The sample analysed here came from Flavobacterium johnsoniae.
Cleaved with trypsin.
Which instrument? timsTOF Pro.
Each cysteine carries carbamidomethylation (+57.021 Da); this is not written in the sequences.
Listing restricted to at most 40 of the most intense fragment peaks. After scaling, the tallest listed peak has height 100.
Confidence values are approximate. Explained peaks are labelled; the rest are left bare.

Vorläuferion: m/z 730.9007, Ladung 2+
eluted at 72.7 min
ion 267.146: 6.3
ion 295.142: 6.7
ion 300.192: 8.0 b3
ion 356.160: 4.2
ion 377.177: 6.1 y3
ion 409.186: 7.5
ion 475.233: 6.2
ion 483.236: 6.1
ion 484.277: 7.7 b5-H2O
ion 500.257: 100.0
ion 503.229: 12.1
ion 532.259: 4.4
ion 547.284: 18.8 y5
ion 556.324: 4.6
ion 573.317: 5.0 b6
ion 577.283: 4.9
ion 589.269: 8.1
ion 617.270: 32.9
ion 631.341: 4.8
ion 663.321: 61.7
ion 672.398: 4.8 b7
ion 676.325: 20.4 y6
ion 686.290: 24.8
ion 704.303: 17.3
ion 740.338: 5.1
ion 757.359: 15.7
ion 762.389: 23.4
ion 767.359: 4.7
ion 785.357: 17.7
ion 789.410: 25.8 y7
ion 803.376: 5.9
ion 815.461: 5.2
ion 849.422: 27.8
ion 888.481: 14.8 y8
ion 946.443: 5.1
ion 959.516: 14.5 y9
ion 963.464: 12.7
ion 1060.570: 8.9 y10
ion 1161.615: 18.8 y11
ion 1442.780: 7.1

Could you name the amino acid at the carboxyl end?
Arginine (R)

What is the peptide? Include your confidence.
SLVTTAVIEGLSDR
Confidence in the match: 99%

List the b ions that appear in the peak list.
b3, b6 and b7.

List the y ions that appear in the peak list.
y3, y5, y6, y7, y8, y9, y10 and y11.

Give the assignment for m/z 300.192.
The signal at m/z 300.192 is annotated b3: the first 3 residues (SLV), charge 1+.

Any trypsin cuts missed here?
Count: 0.